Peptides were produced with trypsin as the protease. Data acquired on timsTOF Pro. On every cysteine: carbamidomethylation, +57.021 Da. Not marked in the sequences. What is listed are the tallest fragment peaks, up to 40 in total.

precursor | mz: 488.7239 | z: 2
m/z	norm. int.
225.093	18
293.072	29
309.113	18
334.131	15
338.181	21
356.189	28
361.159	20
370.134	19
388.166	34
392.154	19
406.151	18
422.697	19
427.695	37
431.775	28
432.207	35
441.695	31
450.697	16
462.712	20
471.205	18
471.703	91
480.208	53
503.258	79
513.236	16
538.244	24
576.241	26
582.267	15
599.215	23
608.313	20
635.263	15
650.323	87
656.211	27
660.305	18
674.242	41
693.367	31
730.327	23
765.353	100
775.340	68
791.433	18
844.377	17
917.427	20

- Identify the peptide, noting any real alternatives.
  1. NPDFFSHL	0.98

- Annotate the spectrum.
  356.189 = y3, 503.258 = y4, 650.323 = y5, 765.353 = y6, 338.181 = y3-H2O, 422.697 = y7-H2O++, 480.208 = precursor-NH3++

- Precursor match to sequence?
  The deviation from the calculated m/z of 488.7298 is -12.1 ppm.